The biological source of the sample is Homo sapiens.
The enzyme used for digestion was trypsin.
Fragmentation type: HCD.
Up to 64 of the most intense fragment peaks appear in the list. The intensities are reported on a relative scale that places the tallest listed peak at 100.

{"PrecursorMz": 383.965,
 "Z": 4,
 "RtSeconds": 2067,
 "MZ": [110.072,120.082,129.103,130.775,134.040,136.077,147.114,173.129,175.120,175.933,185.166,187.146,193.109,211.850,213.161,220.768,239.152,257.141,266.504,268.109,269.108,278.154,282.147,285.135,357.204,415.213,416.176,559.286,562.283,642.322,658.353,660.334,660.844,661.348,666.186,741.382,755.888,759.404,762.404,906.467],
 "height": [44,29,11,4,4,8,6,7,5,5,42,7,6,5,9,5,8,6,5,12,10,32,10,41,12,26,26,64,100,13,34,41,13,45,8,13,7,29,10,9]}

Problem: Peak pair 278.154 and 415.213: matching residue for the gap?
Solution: The gap comes to 137.059. The residue that fits is histidine (H), residue mass 137.059.

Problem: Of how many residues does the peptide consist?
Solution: Peptide length = 13 residues.

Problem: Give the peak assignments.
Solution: 110.072 -> immonium H; 120.082 -> immonium F; 129.103 -> y(1)-H2O; 147.114 -> y(1); 185.166 -> a(2); 213.161 -> b(2); 257.141 -> FH-CO internal; 269.108 -> HM internal; 278.154 -> y(2); 285.135 -> FH internal; 415.213 -> y(3); 416.176 -> FHM internal; 562.283 -> y(4); 660.844 -> y(11)++; 661.348 -> y(5); 762.404 -> y(6)

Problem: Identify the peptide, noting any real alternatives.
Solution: LVVRSTDTVFHMK
Chance of being right: 99%
Also possible: none close

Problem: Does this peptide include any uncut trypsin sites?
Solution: The sequence shows 1: after R4.